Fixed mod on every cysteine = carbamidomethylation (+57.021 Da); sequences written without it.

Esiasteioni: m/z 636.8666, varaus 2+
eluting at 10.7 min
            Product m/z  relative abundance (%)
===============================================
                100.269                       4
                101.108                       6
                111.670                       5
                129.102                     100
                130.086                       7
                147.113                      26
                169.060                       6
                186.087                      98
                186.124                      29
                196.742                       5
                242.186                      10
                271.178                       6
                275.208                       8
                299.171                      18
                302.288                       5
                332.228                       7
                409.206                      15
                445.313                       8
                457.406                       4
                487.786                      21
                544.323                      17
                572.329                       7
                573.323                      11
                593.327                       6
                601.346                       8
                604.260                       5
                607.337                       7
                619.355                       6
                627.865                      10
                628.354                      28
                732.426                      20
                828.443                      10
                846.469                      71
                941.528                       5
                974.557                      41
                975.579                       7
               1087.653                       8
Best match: ANIKNGTELGKK
Match confidence: 99%
Modifications: none
Theoretical neutral mass: 1271.7197 Da
Mass error: -0.9 ppm
Matched intensity: 85%
Marked peaks: 101.108 [imm. K]; 129.102 [y1-18]; 130.086 [y1-17]; 147.113 [y1]; 169.060 [b2-17]; 186.087 [b2]; 186.124 [internal GK]; 242.186 [internal IK]; 271.178 [a3]; 275.208 [y2]; 299.171 [b3]; 332.228 [y3]; 445.313 [y4]; 487.786 [y9(2+)]; 544.323 [y10(2+)]; 601.346 [y11(2+)]; 627.865 [p-18(2+)]; 628.354 [p-17(2+)]; 732.426 [y7]; 846.469 [y8]; 974.557 [y9]; 1087.653 [y10]

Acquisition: Proteins were proteolysed with trypsin.